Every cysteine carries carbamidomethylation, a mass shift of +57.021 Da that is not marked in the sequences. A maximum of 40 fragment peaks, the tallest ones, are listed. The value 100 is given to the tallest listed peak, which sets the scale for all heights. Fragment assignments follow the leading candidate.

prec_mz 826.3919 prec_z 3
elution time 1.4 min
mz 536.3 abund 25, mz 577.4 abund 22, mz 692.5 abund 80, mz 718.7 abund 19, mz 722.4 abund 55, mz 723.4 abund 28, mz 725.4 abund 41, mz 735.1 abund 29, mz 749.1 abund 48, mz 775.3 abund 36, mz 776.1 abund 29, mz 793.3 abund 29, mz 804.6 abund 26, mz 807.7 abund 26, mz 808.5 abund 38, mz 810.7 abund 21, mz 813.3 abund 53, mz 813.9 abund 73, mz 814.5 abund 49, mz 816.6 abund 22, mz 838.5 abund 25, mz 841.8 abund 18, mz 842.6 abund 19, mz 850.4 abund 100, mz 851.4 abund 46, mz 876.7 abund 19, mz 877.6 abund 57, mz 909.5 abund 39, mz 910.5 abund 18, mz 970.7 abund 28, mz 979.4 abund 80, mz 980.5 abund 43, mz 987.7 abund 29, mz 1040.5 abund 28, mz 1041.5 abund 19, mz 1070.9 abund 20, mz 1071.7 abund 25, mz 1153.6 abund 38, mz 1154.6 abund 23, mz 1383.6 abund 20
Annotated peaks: y5 (536.3); y6 (722.4); y7 (793.3); y8 (850.4); y9 (979.4); y13 2+ (718.7); y19 2+ (987.7); y21 3+ (725.4); y22 3+ (749.1); b16 2+ (814.5); y7-H2O (775.3); y6 M+1 (723.4); y8 M+1 (851.4); y9 M+1 (980.5)
Candidate: [Formyl]-FGASISGSHVAIDDIEGAWNSSTK, probability 0.20; alternatively FGAS[Formyl]ISGSHVAIDDIEGAWNSSTK, probability 0.10; alternatively none of these, probability 0.70

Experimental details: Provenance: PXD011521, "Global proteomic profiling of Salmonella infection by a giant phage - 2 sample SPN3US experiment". The study profiles the proteome of Salmonella enterica serovar Typhimurium cells infected with the giant phage SPN3US. It compares them with an uninfected culture at 20 minutes post infection. Each sample's gel lane was cut into six slices that were analysed separately. Cells pelleted and boiled in SDS buffer; SDS-PAGE with six gel slices per lane; TCEP reduction, iodoacetamide alkylation, trypsin digestion; label-free HPLC-ESI-MS/MS on an LTQ Orbitrap Velos Pro. The peptides come from proteins digested with trypsin. Measured on LTQ Orbitrap Velos. MS2 resolution: low (0.5 m/z tolerance).